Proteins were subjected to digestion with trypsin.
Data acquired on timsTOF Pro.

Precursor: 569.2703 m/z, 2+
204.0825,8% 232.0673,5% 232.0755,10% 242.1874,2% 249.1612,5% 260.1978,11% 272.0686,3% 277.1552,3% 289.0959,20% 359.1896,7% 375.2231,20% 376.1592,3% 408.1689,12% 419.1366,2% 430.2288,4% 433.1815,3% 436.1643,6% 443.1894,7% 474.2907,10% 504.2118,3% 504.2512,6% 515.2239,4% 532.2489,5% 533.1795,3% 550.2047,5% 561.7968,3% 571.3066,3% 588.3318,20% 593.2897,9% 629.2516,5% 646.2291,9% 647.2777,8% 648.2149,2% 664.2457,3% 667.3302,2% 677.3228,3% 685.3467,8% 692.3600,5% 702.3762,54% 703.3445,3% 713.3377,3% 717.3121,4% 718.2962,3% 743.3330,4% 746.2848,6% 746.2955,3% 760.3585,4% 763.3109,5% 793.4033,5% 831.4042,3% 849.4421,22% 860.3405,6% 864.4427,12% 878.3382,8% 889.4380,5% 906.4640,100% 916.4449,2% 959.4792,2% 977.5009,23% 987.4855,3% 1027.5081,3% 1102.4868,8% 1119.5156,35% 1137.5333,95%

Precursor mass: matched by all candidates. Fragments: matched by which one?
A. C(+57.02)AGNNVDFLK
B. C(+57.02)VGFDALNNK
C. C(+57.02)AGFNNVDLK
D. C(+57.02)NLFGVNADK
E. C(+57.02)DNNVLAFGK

It's C: C(+57.02)AGFNNVDLK.

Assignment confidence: secure
Fragment annotation: y2 at 260.1978, y3 at 375.2231, y4 at 474.2907, y5 at 588.3318, y6 at 702.3762, y7 at 849.4421, y8 at 906.4640, y9 at 977.5009, b2 at 232.0755, b3 at 289.0959, b4 at 436.1643, b5 at 550.2047, b6 at 664.2457, b7 at 763.3109, b8 at 878.3382, y2-H2O at 242.1874, y5-NH3 at 571.3066, y6-NH3 at 685.3467, y8-NH3 at 889.4380, y9-H2O at 959.4792, b5-NH3 at 533.1795, b6-H2O at 646.2291, b7-NH3 at 746.2955, b8-H2O at 860.3405, a2 at 204.0825, a4 at 408.1689, precursor at 1137.5333, int. FNN at 376.1592, int. GFNN at 433.1815, int. NNVD at 443.1894